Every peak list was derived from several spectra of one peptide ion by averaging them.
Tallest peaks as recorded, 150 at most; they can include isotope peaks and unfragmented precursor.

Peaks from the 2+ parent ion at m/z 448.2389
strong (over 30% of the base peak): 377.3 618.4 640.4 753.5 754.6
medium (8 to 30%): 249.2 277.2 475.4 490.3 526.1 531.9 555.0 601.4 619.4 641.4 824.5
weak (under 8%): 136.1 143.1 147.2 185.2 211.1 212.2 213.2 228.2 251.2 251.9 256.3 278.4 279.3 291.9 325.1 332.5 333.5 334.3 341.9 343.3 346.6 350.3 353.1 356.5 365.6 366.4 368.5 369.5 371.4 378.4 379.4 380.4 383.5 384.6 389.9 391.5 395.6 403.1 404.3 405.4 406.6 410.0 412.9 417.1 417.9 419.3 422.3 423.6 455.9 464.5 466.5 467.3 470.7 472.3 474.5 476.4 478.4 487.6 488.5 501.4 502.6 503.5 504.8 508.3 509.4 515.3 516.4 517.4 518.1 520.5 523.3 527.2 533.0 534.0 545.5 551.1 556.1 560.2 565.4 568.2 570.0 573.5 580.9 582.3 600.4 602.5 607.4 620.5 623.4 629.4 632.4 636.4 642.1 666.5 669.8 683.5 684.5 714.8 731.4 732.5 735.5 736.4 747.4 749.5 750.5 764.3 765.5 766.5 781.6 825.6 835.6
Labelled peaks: 379.4 -> y3+ +TMK, 526.1 -> y4+ +F, 640.4 -> y5+ +N, 753.5 -> y6+ +I, 377.3 -> y6++, 824.5 -> y7+ +A, 143.1 -> b2+ +AA, 256.3 -> b3+ +I, 517.4 -> b5+ +NF, 618.4 -> b6+ +T, 749.5 -> b7+ +M, 509.4 -> y4-NH3+, 736.4 -> y6-NH3+, 600.4 -> b6-H2O+, 601.4 -> b6-NH3+, 228.2 -> a3+, 380.4 -> y3+ 13C, 527.2 -> y4+ 13C, 602.5 -> b6-NH3+ 13C, 619.4 -> b6+ 13C, 641.4 -> y5+ 13C, 750.5 -> b7+ 13C, 754.6 -> y6+ 13C, 825.6 -> y7+ 13C
Assignment: AAINFTMK (moderate, 70%) or AALNFTMK (very weak, 25%)
I/L variants: identical fragment masses.

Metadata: Sampled organism(s): Schizosaccharomyces pombe. Fragmentation method: CID. Low-resolution MS/MS; allow 0.5 m/z on fragment masses.